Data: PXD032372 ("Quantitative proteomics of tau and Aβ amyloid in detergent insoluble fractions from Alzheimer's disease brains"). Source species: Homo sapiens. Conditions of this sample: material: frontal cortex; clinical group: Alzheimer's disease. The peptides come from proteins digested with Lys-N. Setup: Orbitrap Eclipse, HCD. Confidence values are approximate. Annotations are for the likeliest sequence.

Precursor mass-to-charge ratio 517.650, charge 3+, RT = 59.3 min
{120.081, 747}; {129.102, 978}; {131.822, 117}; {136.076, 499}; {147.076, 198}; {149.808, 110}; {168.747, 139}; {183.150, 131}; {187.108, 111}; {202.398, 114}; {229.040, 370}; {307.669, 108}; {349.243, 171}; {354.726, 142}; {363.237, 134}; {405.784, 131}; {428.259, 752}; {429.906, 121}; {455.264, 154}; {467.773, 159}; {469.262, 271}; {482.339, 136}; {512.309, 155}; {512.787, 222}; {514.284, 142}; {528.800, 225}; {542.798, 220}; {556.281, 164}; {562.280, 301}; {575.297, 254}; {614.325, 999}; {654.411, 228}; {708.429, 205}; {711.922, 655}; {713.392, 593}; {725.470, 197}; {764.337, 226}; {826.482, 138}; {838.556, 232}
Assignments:
ion	m/z
y4	428.259
y6	614.325
y6++	307.669
y7	713.392
y8	826.482
y12++	654.411
y13++	711.922
b6	725.470
b6++	363.237
b7	838.556
b6-NH3	708.429
b6-NH3++	354.726
Top hit: KDVRILLVGEPRVG
How sure: good, 90%
Modifications: none
Order not fixed by the main ion series: V3-L6, G9-E10, P11-G14